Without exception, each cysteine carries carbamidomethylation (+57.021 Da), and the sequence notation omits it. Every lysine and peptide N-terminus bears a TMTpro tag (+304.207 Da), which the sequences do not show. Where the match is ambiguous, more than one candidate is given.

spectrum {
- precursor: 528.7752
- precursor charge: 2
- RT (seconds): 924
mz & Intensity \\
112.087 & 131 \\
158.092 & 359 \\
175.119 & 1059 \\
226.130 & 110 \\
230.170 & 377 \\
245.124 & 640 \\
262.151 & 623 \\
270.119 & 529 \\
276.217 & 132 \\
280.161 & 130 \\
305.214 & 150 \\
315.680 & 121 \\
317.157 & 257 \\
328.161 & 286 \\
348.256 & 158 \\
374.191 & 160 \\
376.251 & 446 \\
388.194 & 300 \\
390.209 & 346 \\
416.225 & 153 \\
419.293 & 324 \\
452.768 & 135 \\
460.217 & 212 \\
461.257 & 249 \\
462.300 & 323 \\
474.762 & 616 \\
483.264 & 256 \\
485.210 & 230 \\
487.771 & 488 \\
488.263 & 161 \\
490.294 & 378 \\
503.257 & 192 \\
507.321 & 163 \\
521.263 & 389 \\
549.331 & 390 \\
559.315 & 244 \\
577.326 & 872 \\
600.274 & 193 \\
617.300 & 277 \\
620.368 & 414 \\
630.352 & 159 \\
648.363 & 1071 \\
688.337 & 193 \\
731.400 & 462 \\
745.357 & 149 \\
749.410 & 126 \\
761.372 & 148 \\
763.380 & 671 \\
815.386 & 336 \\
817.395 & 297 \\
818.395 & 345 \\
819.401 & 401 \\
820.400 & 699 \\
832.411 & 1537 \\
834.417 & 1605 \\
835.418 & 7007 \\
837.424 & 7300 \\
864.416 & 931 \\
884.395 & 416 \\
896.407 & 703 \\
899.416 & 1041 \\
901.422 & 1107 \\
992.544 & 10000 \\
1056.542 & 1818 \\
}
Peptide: ANSAM[+15.9949]SR (fairly confident)
Formula: C35[13C]7H74N12[15N]2O15S | Theoretical neutral mass: 1055.5354 Da | Error: +0.4 ppm | Bond coverage: 6 of 6 | Source protein: Carbohydrate sulfotransferase 11 (Chst11, Q9JME2) | Protein's organism: Mus musculus
Peak annotations: 175.119: y1+, 262.151: y2+, 376.251: b1+, 490.294: b2+, 577.326: b3+, 648.363: b4+, 158.092: y1-NH3+, 245.124: y2-NH3+, 416.225: y4-CH4SO+, 503.257: y5-CH4SO+, 617.300: y6-CH4SO+, 559.315: b3-H2O+, 630.352: b4-H2O+, 731.400: b5-CH4SO+, 864.416: b6-H2O+, 348.256: a1+, 462.300: a2+, 549.331: a3+, 620.368: a4+, 1056.542: precursor+, 112.087: Imm-R-NH3, 305.214: intact tag

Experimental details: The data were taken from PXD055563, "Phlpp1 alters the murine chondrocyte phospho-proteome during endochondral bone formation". Sample source (organism): Mus musculus. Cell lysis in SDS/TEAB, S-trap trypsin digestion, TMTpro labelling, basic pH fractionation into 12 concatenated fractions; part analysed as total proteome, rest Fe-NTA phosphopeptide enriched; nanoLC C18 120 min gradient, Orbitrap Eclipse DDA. Recorded for this sample: material: chondrocytes; extract: total protein (unenriched); fraction: 05. Digestion was done with trypsin.